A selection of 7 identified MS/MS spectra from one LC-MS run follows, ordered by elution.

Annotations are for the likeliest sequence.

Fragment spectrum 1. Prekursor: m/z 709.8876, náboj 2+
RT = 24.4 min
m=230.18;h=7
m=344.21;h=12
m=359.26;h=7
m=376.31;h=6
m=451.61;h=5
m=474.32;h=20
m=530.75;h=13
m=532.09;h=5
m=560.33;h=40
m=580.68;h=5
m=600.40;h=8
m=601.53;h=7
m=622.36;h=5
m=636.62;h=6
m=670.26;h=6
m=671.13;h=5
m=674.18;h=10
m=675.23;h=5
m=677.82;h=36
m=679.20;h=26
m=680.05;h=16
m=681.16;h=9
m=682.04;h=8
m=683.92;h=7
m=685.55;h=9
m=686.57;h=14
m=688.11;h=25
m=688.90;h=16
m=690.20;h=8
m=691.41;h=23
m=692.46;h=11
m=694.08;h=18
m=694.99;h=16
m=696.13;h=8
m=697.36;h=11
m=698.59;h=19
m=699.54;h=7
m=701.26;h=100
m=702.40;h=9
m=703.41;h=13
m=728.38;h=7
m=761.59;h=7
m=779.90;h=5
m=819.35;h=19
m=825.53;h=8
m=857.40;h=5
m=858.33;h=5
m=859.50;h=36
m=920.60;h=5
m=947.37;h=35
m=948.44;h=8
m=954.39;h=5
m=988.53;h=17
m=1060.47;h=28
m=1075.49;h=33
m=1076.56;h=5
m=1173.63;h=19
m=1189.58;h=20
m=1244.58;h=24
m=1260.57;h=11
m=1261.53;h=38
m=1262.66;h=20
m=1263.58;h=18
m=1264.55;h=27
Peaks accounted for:
359.26 → y3
600.40 → y5
728.38 → y6
859.50 → y7
988.53 → y8
1075.49 → y9
344.21 → b1
560.33 → b3
691.41 → b4
819.35 → b5
947.37 → b6
1060.47 → b7
1173.63 → b8
1244.58 → b9
674.18 → b4-NH3
701.26 → precursor-H2O^2
675.23 → b4-NH3+i
692.46 → b4+i
948.44 → b6+i
1076.56 → y9+i
Best hit: [TMT6plex]-NSEMQQILAR [near certain]
Mass error: +4.0 ppm
Cleavages seen: 9 of 9

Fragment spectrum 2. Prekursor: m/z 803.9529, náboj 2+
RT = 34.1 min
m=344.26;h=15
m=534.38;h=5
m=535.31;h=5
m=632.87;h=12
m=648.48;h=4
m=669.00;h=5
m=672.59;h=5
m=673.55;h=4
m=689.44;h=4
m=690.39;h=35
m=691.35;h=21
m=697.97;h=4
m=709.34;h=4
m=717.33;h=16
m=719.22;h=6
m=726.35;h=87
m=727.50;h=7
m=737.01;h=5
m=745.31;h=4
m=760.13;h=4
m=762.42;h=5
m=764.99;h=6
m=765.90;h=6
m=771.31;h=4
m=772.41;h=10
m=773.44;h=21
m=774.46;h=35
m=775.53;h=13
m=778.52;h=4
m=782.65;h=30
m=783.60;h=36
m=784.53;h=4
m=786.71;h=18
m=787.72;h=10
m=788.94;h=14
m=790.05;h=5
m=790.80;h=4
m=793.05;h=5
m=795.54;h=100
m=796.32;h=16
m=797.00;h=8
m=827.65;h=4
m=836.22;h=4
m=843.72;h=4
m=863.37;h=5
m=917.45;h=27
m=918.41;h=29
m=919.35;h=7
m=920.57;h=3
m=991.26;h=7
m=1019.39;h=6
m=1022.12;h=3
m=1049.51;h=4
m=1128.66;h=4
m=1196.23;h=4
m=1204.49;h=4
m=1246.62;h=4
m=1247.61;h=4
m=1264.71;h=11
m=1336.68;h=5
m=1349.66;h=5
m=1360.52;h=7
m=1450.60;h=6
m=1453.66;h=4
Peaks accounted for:
690.39 → y5
918.41 → y7
344.26 → b1
689.44 → b4
917.45 → b6
717.33 → b10^2
1246.62 → y10-NH3
774.46 → a5
919.35 → y7+i
Best hit: [TMT6plex]-NPTFLDYVRPR [very likely]
Mass error: +5.1 ppm
Cleavages seen: 4 of 10

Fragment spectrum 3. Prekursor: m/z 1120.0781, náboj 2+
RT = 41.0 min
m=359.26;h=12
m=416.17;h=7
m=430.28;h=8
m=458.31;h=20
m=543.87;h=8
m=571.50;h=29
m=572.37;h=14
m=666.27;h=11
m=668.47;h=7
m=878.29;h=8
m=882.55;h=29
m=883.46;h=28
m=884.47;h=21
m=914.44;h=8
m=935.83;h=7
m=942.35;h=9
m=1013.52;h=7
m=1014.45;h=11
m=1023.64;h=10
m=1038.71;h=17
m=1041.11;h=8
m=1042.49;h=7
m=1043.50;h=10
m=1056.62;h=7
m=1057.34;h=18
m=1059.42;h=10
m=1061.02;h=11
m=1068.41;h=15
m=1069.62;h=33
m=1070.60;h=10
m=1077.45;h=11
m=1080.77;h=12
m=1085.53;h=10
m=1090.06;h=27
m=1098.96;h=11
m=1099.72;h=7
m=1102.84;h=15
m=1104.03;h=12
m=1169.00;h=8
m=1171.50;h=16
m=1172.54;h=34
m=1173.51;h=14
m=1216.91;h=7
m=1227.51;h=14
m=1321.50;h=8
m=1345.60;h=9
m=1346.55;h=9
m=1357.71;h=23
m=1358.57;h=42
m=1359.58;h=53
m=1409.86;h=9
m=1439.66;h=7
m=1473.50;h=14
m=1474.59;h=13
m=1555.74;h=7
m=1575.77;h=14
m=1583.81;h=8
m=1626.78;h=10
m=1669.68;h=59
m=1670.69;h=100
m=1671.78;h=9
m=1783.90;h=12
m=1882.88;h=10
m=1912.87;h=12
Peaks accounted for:
416.17 → y3
1042.49 → y10
1171.50 → y11
1357.71 → y13
359.26 → b1
458.31 → b2
571.50 → b3
668.47 → b4
882.55 → b6
1068.41 → b8
430.28 → a2
572.37 → b3+i
Best hit: [TMT6plex]-EVLPVDADEEQAGPSGLQR [very likely]
Mass error: +3.8 ppm
Cleavages seen: 8 of 18

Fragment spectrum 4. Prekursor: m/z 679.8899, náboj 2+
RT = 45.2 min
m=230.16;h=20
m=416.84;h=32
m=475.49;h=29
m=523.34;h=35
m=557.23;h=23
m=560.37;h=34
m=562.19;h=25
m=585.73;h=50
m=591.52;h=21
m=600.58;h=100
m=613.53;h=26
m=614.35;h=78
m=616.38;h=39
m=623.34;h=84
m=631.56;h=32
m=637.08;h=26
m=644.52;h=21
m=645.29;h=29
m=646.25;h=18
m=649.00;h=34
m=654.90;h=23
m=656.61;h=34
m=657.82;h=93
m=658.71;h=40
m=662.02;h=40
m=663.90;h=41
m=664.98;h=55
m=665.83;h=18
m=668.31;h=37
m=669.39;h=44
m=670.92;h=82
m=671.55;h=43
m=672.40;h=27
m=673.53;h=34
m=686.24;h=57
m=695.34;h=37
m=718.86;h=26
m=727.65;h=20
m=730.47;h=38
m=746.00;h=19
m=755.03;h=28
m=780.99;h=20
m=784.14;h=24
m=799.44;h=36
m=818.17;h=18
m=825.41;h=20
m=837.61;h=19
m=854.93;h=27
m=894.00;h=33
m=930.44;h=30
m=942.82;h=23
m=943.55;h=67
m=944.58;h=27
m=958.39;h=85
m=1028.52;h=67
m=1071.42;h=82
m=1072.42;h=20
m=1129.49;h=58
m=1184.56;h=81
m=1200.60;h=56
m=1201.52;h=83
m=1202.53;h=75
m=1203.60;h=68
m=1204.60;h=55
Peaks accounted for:
686.24 → y5
799.44 → y6
1028.52 → y8
560.37 → b3
730.47 → b5
958.39 → b6
1071.42 → b7
1184.56 → b8
645.29 → a4
670.92 → precursor-H2O^2
1072.42 → b7+i
Best hit: [TMT6plex]-TTQIGC[Nethylmaleimide]LLR [near certain]
Mass error: +4.5 ppm
Cleavages seen: 7 of 8

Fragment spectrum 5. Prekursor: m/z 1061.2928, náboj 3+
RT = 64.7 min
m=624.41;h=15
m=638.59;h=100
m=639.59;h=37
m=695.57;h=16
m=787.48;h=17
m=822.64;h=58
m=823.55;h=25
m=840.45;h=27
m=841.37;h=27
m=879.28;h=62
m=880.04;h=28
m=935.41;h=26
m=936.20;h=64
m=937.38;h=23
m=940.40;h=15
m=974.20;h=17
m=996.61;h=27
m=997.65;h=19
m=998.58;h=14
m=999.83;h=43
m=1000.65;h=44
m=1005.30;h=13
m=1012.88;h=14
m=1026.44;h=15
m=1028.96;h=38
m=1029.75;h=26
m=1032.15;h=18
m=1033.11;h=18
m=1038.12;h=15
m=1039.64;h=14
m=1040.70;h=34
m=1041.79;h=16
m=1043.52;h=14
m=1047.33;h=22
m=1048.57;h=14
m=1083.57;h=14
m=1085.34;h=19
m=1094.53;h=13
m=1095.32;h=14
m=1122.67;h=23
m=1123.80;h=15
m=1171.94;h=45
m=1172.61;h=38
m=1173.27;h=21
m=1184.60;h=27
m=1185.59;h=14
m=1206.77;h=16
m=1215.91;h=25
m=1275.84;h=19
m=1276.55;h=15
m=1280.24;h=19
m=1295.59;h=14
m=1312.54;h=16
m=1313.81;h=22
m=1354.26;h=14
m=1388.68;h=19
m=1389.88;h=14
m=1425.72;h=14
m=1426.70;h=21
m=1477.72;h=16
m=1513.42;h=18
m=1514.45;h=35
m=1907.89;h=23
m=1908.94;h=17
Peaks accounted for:
624.41 → y3
840.45 → y5
996.61 → y7
1083.57 → y8
1184.60 → y9
1312.54 → y10
1425.72 → y11
1275.84 → b5
638.59 → b5^2
1388.68 → b6
822.64 → b9^2
879.28 → b10^2
999.83 → b12^2
1171.94 → b16^2
997.65 → y7+i
1185.59 → y9+i
1389.88 → b6+i
Best hit: [TMT6plex]-K[TMT6plex]K[TMT6plex]ESDLPSAILQTSGVSEFTK[TMT6plex] [near certain]
Mass error: +4.7 ppm
Cleavages seen: 10 of 20

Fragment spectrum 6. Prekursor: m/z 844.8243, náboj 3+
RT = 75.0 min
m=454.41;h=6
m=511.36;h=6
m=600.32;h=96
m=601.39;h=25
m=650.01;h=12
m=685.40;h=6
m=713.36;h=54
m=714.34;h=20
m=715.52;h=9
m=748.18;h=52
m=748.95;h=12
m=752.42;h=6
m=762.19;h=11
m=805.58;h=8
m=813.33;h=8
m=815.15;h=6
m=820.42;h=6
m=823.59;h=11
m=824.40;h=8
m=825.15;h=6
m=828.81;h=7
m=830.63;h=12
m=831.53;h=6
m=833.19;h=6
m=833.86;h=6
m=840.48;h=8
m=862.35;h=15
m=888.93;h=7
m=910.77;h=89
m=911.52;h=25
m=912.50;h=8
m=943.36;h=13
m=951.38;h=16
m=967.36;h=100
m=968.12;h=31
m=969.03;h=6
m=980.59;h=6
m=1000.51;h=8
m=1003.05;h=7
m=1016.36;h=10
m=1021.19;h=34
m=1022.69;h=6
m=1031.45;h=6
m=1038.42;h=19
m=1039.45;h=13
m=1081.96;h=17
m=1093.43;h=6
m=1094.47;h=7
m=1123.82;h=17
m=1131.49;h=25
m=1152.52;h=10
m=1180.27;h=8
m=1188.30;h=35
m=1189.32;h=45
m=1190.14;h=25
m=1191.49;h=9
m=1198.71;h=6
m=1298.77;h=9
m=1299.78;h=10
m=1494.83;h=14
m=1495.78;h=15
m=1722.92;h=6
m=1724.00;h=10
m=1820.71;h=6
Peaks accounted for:
840.48 → y7
1298.77 → y9
650.01 → y9^2
1494.83 → y11
748.18 → y11^2
813.33 → y12^2
1722.92 → y13
862.35 → y13^2
910.77 → y14^2
967.36 → y15^2
1123.82 → y18^2
600.32 → b4
713.36 → b5
1038.42 → b8
1016.36 → b15^2
1081.96 → b16^2
1131.49 → b17^2
685.40 → a5
943.36 → b14-H2O^2 or b14-NH3^2
601.39 → b4+i
714.34 → b5+i
1039.45 → b8+i
1495.78 → y11+i
Best hit: [TMT6plex]-GPTDLPPMPVTK[TMT6plex]PIQMVPR [near certain]
Mass error: +5.4 ppm
Cleavages seen: 11 of 18

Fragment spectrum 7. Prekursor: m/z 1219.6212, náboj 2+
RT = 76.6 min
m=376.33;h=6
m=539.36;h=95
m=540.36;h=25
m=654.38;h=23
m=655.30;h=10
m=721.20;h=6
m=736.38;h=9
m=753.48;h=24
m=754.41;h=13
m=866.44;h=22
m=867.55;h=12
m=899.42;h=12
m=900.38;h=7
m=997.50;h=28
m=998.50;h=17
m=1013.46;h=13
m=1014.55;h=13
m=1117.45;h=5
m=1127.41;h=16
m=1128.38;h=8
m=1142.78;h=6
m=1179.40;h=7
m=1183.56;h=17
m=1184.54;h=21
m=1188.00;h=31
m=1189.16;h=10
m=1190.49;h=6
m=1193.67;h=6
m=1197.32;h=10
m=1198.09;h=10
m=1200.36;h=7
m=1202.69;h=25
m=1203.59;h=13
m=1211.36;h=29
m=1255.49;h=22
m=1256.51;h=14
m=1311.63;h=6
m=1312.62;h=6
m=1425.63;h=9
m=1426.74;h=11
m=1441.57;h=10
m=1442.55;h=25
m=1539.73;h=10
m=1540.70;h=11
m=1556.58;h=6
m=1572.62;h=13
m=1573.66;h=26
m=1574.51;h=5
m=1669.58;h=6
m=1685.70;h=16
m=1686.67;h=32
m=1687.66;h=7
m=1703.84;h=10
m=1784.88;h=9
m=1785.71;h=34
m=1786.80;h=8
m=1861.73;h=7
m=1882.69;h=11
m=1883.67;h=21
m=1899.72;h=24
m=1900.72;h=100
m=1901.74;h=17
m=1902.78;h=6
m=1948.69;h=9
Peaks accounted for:
376.33 → y1
539.36 → y2
654.38 → y3
753.48 → y4
866.44 → y5
997.50 → y6
1183.56 → y7
1311.63 → y8
1425.63 → y9
1539.73 → y10
899.42 → b6
1013.46 → b7
1127.41 → b8
1255.49 → b9
1441.57 → b10
1572.62 → b11
1685.70 → b12
1784.88 → b13
1899.72 → b14
736.38 → b5 or y4-NH3
540.36 → y2+i
655.30 → y3+i
754.41 → y4+i
867.55 → y5+i
900.38 → b6+i
998.50 → y6+i
1128.38 → b8+i
1256.51 → b9+i
1312.62 → y8+i
1540.70 → y10+i
Best hit: [TMT6plex]-FNSGTYNNQWMIVDYK[TMT6plex] [near certain]
Mass error: +5.6 ppm
Cleavages seen: 10 of 15

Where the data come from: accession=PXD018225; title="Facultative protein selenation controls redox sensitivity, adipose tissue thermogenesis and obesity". Species of origin: Mus musculus. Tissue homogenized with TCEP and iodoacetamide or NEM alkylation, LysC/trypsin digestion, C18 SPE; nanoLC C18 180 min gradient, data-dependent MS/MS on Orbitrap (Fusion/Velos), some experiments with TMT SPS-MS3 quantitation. The digesting enzyme was trypsin. Measured on LTQ Orbitrap Velos (CID). Fragments were measured at unit resolution, so match them within 0.5 m/z.